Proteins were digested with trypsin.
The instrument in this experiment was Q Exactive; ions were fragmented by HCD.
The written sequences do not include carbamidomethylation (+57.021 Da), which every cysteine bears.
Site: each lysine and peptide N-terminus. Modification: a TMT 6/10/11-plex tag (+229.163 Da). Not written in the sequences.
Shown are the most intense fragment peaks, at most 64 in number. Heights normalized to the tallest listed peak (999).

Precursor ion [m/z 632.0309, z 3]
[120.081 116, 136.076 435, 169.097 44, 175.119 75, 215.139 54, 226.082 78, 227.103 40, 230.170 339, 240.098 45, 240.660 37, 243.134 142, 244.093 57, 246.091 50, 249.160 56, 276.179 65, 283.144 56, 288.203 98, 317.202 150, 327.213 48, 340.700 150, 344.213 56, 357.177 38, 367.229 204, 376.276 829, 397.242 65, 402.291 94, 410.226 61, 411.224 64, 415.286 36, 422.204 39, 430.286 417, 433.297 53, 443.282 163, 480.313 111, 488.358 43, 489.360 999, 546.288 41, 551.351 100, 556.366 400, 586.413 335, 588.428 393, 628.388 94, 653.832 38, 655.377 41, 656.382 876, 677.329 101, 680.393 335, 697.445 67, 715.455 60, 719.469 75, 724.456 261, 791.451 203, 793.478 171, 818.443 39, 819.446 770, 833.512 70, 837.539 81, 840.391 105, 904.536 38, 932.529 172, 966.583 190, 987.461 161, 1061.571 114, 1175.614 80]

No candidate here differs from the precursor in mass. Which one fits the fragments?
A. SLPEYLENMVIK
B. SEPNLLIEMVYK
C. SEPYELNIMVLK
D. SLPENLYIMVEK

(A)
Matching b and y ions: 12 for A, 2 for B, 6 for C and 4 for D.

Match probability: 99%
Identified fragments:
136.076 immonium Y
215.139 int. LE-CO
226.082 int. EN-H2O
227.103 int. PE
230.170 intact tag
243.134 int. LE
244.093 int. EN
246.091 int. NM
317.202 b1
357.177 int. LEN
376.276 y1
402.291 a2
430.286 b2
489.360 y2
588.428 y3
628.388 a4
656.382 b4
719.469 y4
791.451 a5
819.446 b5
833.512 y5
904.536 a6
932.529 b6
1061.571 b7
1175.614 b8
Apparently also in the isolation window: HIAELIFYMEELR [z=3] - y1 175.119, y2 288.203, b2 480.313, y4 546.288, b3 551.351, y5 677.329, b4 680.393, b5 793.478, y6 840.391, y7 987.461